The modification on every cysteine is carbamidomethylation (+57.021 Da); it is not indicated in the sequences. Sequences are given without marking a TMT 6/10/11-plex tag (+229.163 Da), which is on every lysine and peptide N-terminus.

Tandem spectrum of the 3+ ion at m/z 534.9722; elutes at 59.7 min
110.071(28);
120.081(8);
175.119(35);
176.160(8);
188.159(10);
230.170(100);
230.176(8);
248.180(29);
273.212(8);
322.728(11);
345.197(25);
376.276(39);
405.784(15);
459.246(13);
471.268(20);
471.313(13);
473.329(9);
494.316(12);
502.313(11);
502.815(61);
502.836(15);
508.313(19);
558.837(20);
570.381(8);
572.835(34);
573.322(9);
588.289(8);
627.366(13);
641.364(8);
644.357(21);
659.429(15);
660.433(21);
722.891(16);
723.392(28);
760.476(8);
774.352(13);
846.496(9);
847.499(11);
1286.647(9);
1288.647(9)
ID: LKEGEEHFR, 0.99
PTMs: only the fixed ones | Calculated mass: 1601.8931 Da | Mass error: +1.0 ppm | Bonds covered: 5 of 8 | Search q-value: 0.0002
Peaks accounted for:
110.071(28) imm(H);
120.081(8) imm(F);
175.119(35) y1;
176.160(8) ?;
188.159(10) ?;
230.170(100) tag ion;
230.176(8) ?;
248.180(29) ?;
273.212(8) ?;
322.728(11) ?;
345.197(25) ?;
376.276(39) ?;
405.784(15) ?;
459.246(13) y3;
471.268(20) ?;
471.313(13) ?;
473.329(9) ?;
494.316(12) ?;
502.313(11) ?;
502.815(61) ?;
502.836(15) ?;
508.313(19) b5^2;
558.837(20) ?;
570.381(8) ?;
572.835(34) b6^2;
573.322(9) ?;
588.289(8) y4;
627.366(13) ?;
641.364(8) b7^2;
644.357(21) ?;
659.429(15) ?;
660.433(21) ?;
722.891(16) ?;
723.392(28) ?;
760.476(8) ?;
774.352(13) y6;
846.496(9) ?;
847.499(11) ?;
1286.647(9) ?;
1288.647(9) ?

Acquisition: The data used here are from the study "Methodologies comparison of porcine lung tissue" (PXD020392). organism=Sus scrofa domesticus. The sample: material: lung tissue; tmt mix: control and hydrogen sulfide inhalation lung samples; fraction: fraction 4. The digesting enzyme was trypsin. For these measurements the instrument was Orbitrap Fusion Lumos and fragmentation was done by HCD.